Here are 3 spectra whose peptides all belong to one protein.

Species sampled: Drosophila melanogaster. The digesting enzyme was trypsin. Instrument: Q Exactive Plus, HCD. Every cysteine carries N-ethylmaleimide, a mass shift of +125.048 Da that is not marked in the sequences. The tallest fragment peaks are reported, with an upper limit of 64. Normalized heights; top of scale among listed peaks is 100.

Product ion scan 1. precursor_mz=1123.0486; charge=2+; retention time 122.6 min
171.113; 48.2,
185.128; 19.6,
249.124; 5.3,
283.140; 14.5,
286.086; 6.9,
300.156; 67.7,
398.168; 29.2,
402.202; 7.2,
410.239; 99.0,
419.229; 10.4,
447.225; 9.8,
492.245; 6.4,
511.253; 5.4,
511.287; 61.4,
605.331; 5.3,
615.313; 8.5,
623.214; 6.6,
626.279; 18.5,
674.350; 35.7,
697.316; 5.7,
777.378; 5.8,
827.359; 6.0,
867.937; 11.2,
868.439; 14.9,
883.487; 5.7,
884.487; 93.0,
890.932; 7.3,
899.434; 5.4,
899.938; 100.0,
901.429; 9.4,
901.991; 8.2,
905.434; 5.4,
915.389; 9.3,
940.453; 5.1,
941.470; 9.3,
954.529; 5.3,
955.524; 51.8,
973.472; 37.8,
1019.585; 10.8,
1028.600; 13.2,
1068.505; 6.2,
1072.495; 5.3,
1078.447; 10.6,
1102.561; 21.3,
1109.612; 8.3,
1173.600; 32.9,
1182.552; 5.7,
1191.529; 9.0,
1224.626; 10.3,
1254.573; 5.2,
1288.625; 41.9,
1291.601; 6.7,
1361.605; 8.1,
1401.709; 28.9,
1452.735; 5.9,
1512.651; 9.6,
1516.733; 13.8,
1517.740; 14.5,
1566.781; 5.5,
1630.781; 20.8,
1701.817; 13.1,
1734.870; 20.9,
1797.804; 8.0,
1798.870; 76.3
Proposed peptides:
1) GIEFPANDLDAM(ox)APIYTPQR(+10) [secure, 99%]
Identified fragments: 185.128 -> y1 +R(+10) | 410.239 -> y3 +PQ | 511.287 -> y4 +T | 674.350 -> y5 +Y | 884.487 -> y7 +PI | 955.524 -> y8 +A | 1102.561 -> y9 +M(ox) | 1173.600 -> y10 +A | 1288.625 -> y11 +D | 1401.709 -> y12 +L | 1516.733 -> y13 +D | 1630.781 -> y14 +N | 1701.817 -> y15 +A | 1798.870 -> y16 +P | 899.938 -> y16^2 | 973.472 -> y17^2 +F | 171.113 -> b2 +GI | 300.156 -> b3 +E | 447.225 -> b4 +F | 615.313 -> b6 +PA | 1072.495 -> b10 | 1361.605 -> b13 +AM(ox)A | 1224.626 -> y11-64 | 1452.735 -> y13-64 | 1566.781 -> y14-64 | 1734.870 -> y16-64 | 867.937 -> y16-64^2 | 890.932 -> y16-18^2 | 941.470 -> y17-64^2 | 827.359 -> b8-17 | 419.229 -> a4 | 283.140 -> int PAN | 398.168 -> int PAND | 511.253 -> int PANDL | 626.279 -> int PANDLD | 868.439 -> y16-64^2 iso1 | 1517.740 -> y13 iso1

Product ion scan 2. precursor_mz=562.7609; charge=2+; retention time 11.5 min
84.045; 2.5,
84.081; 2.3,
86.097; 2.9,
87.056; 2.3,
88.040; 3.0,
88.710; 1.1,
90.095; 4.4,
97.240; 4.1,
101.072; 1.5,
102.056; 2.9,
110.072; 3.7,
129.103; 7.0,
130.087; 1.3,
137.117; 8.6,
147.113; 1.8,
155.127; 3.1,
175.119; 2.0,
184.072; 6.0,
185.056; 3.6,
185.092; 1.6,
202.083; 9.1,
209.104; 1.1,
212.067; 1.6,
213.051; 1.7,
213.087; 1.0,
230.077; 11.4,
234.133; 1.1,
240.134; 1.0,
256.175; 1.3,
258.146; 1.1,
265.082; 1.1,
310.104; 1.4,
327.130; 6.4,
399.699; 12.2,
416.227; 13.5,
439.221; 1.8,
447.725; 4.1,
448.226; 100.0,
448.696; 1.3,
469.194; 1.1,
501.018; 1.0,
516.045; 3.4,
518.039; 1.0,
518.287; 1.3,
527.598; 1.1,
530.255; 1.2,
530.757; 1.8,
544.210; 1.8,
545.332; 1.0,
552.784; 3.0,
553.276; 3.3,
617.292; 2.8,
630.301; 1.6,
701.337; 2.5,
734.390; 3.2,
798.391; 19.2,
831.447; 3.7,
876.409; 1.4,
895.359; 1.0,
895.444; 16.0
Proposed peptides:
1) NDPPAAM(ox)QEK(+8) [secure, 99%]
Identified fragments: 155.127 -> y1 +K(+8) | 630.301 -> y5 | 701.337 -> y6 +A | 798.391 -> y7 +P | 399.699 -> y7^2 | 895.444 -> y8 +P | 448.226 -> y8^2 | 230.077 -> b2 +ND | 327.130 -> b3 +P | 137.117 -> y1-18 | 734.390 -> y7-64 | 831.447 -> y8-64 | 416.227 -> y8-64^2 | 439.221 -> y8-18^2 | 212.067 -> b2-18 | 213.051 -> b2-17 | 310.104 -> b3-17 | 87.056 -> a1 | 202.083 -> a2 | 185.092 -> int DP-28 | 213.087 -> int DP | 240.134 -> int PAA | 84.045 -> imm. E-18 | 88.040 -> imm. D | 101.072 -> imm. Q | 102.056 -> imm. E

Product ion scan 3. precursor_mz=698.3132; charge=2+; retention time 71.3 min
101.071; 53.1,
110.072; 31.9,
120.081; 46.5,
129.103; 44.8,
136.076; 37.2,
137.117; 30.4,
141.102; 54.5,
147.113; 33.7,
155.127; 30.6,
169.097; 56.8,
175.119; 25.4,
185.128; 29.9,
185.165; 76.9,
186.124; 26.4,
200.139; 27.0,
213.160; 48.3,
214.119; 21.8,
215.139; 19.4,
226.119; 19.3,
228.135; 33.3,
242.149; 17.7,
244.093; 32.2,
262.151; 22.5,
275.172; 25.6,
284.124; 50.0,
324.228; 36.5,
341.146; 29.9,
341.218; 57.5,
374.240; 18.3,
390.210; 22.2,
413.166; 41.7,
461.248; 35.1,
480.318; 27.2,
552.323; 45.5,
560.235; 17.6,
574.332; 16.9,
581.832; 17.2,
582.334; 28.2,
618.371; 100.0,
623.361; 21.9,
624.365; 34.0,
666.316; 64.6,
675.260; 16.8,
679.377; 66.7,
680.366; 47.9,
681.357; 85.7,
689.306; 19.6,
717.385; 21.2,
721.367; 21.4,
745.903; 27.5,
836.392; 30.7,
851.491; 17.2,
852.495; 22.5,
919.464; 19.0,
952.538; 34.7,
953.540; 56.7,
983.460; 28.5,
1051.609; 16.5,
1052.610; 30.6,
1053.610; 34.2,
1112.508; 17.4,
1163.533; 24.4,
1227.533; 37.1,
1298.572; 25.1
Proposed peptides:
1) PADEFDM(ox)LAQSR [secure, 99%]
Identified fragments: 175.119 -> y1 +R | 262.151 -> y2 +S | 390.210 -> y3 +Q | 461.248 -> y4 +A | 574.332 -> y5 +L | 721.367 -> y6 +M(ox) | 836.392 -> y7 +D | 983.460 -> y8 +F | 1112.508 -> y9 +E | 1227.533 -> y10 +D | 1298.572 -> y11 +A | 169.097 -> b2 +PA | 284.124 -> b3 +D | 413.166 -> b4 +E | 560.235 -> b5 +F | 675.260 -> b6 +D | 919.464 -> y8-64 | 1163.533 -> y10-64 | 141.102 -> a2 | 666.316 -> prec-64^2 | 689.306 -> prec-18^2 | 101.071 -> imm. Q | 120.081 -> imm. F

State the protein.
GH05942p (DmTOM1, Q9VSZ1).

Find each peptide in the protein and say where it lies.
NDPPAAMQEK (113-122), GIEFPANDLDAMAPIYTPQR (154-173), PADEFDMLAQSR (400-411).

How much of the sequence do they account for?
Together they cover 42 out of 543 residues (8%).